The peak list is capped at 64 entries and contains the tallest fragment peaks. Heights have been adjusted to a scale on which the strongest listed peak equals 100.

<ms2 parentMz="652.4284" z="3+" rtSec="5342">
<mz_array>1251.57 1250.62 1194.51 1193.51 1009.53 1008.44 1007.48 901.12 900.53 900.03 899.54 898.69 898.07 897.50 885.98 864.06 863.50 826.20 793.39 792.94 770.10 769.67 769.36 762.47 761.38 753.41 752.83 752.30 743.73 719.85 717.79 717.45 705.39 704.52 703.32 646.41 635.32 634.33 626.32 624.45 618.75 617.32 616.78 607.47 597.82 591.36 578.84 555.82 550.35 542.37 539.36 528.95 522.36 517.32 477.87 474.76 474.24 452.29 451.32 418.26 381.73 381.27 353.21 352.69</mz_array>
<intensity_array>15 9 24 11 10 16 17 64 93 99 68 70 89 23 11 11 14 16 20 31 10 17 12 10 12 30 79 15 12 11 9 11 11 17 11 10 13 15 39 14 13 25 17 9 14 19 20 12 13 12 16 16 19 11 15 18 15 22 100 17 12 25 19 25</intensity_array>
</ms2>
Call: [+304.2071]-IVEILEK[+304.2071]AK[+304.2071] (very high)
Precursor mass error: -0.7 ppm; Intensity explained: 21%; Backbone bonds with an ion: 7 of 8; Species: Streptomyces formicae; Measured neutral mass: 1954.263 Da; Order not fixed by the main ion series: none
Interpreted peaks: 451.32 is y1, 522.36 is y2, 477.87 is y3++, 542.37 is y4++, 719.85 is y7++, 769.67 is y8++, 418.26 is b1, 517.32 is b2, 646.41 is b3, 717.45 is b7++, 752.83 is b8++, 452.29 is y1 M+1

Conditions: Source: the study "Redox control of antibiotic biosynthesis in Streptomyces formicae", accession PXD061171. The sample analysed here came from Streptomyces formicae. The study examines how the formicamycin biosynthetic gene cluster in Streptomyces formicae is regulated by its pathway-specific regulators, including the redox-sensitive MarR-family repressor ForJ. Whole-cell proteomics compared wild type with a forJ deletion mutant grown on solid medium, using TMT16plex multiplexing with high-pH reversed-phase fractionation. Sample conditions: material: whole-cell biomass; medium: SFM agar; time: 5 days growth. Enzymatic digestion was performed using trypsin. The measurements used Orbitrap Eclipse as the mass spectrometer and CID for fragmentation. Fragments were measured at unit resolution, so match them within 0.5 m/z.